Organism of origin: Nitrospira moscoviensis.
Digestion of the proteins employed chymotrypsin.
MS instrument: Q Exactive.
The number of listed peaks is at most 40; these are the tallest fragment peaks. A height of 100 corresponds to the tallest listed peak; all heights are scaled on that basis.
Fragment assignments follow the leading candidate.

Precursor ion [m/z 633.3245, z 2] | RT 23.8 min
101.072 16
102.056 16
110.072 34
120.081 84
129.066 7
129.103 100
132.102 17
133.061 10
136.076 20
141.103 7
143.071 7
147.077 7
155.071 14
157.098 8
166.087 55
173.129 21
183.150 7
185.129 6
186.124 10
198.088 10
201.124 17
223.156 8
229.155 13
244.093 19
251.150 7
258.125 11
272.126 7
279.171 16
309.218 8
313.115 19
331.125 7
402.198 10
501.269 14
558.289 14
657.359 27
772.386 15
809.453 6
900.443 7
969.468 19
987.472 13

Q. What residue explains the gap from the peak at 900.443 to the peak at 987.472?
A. Measured gap 87.029 versus residue mass 87.032: a match to serine (S).

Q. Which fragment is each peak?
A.
* 120.081 = Imm-F
* 166.087 = y1
* 657.359 = b7
* 969.468 = b10-H2O
* 313.115 = int DQS-H2O
* 279.171 = y2
* 101.072 = Imm-Q
* 772.386 = b8
* 501.269 = b5
* 558.289 = b6
* 987.472 = b10
* 402.198 = b4
* 331.125 = int DQS
* 900.443 = b9
* 272.126 = int DVG

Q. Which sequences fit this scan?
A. KSADVGVDQSLF (confidence 0.99)